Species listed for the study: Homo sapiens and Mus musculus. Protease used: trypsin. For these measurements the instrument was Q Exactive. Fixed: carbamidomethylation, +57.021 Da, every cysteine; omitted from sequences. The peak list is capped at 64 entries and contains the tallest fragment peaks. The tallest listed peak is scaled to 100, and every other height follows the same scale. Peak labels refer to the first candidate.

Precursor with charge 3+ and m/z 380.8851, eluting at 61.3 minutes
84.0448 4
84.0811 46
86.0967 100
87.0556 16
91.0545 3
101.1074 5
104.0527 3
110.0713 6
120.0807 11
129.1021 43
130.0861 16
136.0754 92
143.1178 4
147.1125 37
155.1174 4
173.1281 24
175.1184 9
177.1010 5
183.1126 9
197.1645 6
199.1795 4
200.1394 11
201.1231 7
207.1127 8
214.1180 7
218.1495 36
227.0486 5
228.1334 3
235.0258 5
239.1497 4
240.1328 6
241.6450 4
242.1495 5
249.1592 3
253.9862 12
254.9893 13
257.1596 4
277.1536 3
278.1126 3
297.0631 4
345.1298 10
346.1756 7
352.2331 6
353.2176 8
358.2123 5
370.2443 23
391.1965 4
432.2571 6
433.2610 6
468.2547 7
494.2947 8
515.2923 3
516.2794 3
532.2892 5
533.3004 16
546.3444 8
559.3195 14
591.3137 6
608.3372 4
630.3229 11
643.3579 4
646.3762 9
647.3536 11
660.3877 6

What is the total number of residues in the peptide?
9 residues long.

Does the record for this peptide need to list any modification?
None.

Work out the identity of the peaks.
y1 147.1125
y2 218.1495
y4 494.2947
y5 608.3372
b2 257.1596
b3 370.2443
b4 533.3004
b5 647.3536
y1-H2O 129.1021
y1-NH3 130.0861
y2-H2O 200.1394
y2-NH3 201.1231
y5-NH3 591.3137
b2-H2O 239.1497
b2-NH3 240.1328
b2-H2O++ 120.0807
b3-H2O 352.2331
b3-NH3 353.2176
b4-H2O 515.2923
b4-NH3 516.2794
b5-NH3 630.3229
a1 101.1074
internal NI 228.1334
internal QL 242.1495
internal LY-CO 249.1592
internal LY 277.1536
internal YN 278.1126
internal LYN 391.1965
Q-NH3 immonium 84.0448
K-NH3 immonium 84.0811
L/I immonium 86.0967
N immonium 87.0556
Y immonium 136.0754

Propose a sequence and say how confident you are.
KQLYNIYAK - 99%

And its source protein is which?
ATP-dependent Clp protease proteolytic subunit, mitochondrial (CLPP, Q16740, Homo sapiens), residues 203 to 211 (not unique: other genes encoding it, 1).

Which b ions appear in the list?
b2, b3, b4 and b5.

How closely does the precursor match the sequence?
m/z calculated: 380.8852. Resulting error: -0.4 ppm.

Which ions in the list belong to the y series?
y1, y2, y4 and y5.